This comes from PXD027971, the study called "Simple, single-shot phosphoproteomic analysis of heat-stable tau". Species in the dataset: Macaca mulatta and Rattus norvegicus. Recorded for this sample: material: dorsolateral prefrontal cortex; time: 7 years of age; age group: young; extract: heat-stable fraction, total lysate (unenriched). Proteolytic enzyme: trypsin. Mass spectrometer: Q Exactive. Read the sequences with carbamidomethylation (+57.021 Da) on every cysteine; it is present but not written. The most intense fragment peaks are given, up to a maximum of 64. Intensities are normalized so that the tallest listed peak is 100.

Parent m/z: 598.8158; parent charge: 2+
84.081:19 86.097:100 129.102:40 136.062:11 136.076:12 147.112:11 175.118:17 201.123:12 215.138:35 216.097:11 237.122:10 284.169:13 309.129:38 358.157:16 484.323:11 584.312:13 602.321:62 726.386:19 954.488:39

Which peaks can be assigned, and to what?
- 147.11: y1+ +K
- 284.17: y2+ +H
- 726.39: y6+
- 954.49: y8+ +DL
- 358.16: b3+ +IED
- 129.10: y1-H2O+
- 215.14: a2+
- 201.12: int LS
- 216.10: int SQ
- 84.08: Imm-K-NH3
- 86.10: Imm-L/I

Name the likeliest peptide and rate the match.
IEDLSQQVHK
Assignment confidence: confident
Close rivals: none

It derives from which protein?
NAC alpha domain containing (NACAD, A0A1D5RG26, Macaca mulatta), residues 1530 to 1539 (other genes whose proteins hold it: 2).

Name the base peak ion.
You are looking at Imm-L/I at m/z 86.097, which corresponds to the immonium ion of leucine or isoleucine.